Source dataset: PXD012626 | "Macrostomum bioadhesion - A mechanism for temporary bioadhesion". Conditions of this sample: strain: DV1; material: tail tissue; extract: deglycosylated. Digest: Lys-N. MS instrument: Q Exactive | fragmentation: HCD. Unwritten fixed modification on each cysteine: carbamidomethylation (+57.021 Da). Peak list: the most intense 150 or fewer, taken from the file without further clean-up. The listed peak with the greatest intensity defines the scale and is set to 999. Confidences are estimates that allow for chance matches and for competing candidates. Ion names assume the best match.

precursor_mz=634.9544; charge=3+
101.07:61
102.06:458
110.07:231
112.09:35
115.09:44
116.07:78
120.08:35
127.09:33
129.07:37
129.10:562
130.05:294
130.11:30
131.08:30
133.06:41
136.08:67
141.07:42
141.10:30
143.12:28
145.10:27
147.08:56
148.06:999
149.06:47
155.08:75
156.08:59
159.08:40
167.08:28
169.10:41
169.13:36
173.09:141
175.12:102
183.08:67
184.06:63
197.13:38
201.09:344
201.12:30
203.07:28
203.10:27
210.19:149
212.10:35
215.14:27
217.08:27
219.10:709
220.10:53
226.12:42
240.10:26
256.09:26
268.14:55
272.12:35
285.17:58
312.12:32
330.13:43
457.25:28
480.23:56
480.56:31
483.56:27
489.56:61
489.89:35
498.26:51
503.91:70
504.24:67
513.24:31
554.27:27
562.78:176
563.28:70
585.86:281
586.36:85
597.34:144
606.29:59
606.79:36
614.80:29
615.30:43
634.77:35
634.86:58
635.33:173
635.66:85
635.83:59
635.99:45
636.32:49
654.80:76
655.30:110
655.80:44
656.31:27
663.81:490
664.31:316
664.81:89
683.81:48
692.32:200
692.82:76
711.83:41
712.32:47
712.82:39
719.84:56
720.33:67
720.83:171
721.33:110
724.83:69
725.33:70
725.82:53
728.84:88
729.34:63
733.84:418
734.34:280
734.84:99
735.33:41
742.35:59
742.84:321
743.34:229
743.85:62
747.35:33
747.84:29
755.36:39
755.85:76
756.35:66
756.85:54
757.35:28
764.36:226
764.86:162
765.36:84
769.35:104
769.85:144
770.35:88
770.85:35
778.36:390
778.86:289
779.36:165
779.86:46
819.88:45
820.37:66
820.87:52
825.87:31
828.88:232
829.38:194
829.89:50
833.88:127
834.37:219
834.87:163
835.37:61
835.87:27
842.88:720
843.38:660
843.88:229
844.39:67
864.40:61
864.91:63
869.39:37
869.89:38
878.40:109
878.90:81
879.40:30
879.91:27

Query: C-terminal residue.
E = glutamate.

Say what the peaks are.
148.06 y1, 219.10 y2, 285.17 b2, 498.26 b8²⁺, 562.78 b9²⁺, 606.29 b10²⁺, 663.81 b11²⁺, 692.32 b12²⁺, 742.84 b13²⁺, 778.36 b14²⁺, 842.88 b15²⁺, 878.40 b16²⁺, 130.05 y1-H2O, 201.09 y2-H2O, 330.13 y3-H2O, 268.14 b2-NH3, 554.27 b9-NH3²⁺, 654.80 b11-H2O²⁺, 655.30 b11-NH3²⁺, 733.84 b13-H2O²⁺, 769.35 b14-H2O²⁺, 769.85 b14-NH3²⁺, 833.88 b15-H2O²⁺, 834.37 b15-NH3²⁺, 869.39 b16-H2O²⁺, 101.07 a1, 131.08 int(GT-CO), 141.07 int(GT-H2O), 145.10 int(TA-CO), 155.08 int(TA-H2O), 159.08 int(GT), 173.09 int(TA), 203.07 int(SD), 217.08 int(ES), 272.12 int(AEA), 102.06 imm E, 112.09 imm R-NH3, 149.06 y1+i, 220.10 y2+i, 563.28 b9²⁺+i, 606.79 b10²⁺+i, 655.80 b11-NH3²⁺+i, 664.31 b11²⁺+i, 664.81 b11²⁺+2i, 692.82 b12²⁺+i, 734.34 b13-H2O²⁺+i, 734.84 b13-H2O²⁺+2i, 735.33 b13-H2O²⁺+3i, 743.34 b13²⁺+i, 743.85 b13²⁺+2i, 770.35 b14-NH3²⁺+i, 770.85 b14-NH3²⁺+2i, 778.86 b14²⁺+i, 779.36 b14²⁺+2i, 779.86 b14²⁺+3i, 834.87 b15-NH3²⁺+i, 835.37 b15-NH3²⁺+2i, 835.87 b15-NH3²⁺+3i, 843.38 b15²⁺+i, 843.88 b15²⁺+2i, 844.39 b15²⁺+3i, 869.89 b16-H2O²⁺+i, 878.90 b16²⁺+i, 879.40 b16²⁺+2i, 879.91 b16²⁺+3i

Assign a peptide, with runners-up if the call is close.
QRPREEQAESDGTAEAE
Reliability: 99%

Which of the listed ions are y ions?
y1 and y2.